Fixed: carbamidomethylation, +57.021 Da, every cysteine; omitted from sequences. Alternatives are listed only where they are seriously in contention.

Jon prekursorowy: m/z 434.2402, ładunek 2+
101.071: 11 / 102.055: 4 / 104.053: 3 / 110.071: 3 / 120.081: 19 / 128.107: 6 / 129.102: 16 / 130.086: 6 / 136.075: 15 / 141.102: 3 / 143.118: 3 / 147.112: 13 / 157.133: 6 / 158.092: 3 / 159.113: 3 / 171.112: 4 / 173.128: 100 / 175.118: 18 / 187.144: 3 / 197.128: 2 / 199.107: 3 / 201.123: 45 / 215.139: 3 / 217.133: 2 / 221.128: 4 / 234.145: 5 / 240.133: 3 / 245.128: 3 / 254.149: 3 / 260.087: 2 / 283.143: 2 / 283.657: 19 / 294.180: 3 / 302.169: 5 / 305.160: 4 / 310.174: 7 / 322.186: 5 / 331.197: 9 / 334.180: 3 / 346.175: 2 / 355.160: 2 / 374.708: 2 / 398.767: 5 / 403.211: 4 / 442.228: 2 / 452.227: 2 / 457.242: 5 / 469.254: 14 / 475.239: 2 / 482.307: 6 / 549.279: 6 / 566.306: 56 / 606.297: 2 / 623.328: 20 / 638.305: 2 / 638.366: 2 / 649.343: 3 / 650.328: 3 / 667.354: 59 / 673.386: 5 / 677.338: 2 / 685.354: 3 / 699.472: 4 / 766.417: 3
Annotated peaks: y1 = 175.118, y2 = 322.186, y3 = 469.254, y4 = 566.306, y4^2+ = 283.657, y5 = 667.354, y5^2+ = 334.180, y6 = 766.417, b2 = 201.123, b3 = 302.169, y1-NH3 = 158.092, y2-NH3 = 305.160, y3-NH3 = 452.227, y4-NH3 = 549.279, y5-H2O = 649.343, y5-NH3 = 650.328, y6-H2O^2+ = 374.708, a2 = 173.128, internal TP-CO = 171.112, internal TP = 199.107, internal PF-CO = 217.133, internal PF = 245.128, internal TPF = 346.175, Imm-F = 120.081
Matches:
#1 TVTPFFR - 0.99
Modified residues: none
Chemical formula: C42H62N10O10
Calculated monoisotopic mass: 866.4650 Da
Mass error: +0.9 ppm
Share of listed intensity explained: 65%
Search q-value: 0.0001
Protein match: Glutaminyl-peptide cyclotransferase (LOC116294918, A0A6P8I0R3)
Neutral mass: 866.466 Da

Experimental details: This one is from Actinia fragacea. Cleaved with trypsin. What were the spectra measured on? Q Exactive HF.